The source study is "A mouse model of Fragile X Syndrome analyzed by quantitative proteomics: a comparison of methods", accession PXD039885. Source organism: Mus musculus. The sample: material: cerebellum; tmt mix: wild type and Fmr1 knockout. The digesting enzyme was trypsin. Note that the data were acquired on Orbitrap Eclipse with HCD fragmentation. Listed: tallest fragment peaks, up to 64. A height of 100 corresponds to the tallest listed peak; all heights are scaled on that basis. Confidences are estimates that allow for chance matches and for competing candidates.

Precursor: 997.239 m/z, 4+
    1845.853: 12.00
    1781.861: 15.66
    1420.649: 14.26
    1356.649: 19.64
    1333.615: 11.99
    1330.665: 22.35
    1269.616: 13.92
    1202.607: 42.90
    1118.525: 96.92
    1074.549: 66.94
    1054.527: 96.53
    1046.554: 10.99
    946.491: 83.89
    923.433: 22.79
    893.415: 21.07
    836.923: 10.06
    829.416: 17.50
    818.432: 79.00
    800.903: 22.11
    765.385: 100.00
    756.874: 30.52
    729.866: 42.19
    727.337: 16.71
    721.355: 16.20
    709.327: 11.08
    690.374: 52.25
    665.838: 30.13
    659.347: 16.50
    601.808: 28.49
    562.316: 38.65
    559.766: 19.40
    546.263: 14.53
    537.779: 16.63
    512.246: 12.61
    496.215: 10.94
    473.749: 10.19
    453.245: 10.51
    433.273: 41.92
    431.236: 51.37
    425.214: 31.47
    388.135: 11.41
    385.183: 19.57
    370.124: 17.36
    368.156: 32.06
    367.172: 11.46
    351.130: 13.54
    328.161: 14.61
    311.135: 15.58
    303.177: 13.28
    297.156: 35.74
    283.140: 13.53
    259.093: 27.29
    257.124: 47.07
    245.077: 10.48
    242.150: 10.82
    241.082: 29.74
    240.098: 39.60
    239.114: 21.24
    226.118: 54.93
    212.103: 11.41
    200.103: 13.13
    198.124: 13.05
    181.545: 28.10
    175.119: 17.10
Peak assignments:
175.12 y1
303.18 y2
431.24 y3
546.26 y4
659.35 y5
893.42 y7
1118.53 y9
559.77 y9^2+
1333.62 y11
1420.65 y12
433.27 b1
562.32 b2
690.37 b3
818.43 b4
946.49 b5
1074.55 b6
1202.61 b7
1330.67 b8
829.42 y7-CH4SO
1054.53 y9-CH4SO
1269.62 y11-CH4SO
1356.65 y12-CH4SO
1046.55 a6
242.15 int(AAV)
297.16 int(APQ)
328.16 int(QQA)
385.18 int(QQQ)
425.21 int(PQAQ)
512.25 int(PQAQS)
Putative peptide: (+304.21)-QEQQQQQQQAAAVAAASAPQAQSSQPQSM(+15.99)LDQQR, 99%
Modified residues: a TMTpro tag on the N-terminus and oxidation on M29
Molecular formula: C155[13C]7H266N52[15N]2O61S
Calculated mass: 3984.9269 Da
Measured neutral mass: 3984.927 Da
Stretches of unproven order: Q9-Q22, S24-Q25, P26-Q27, S28-M29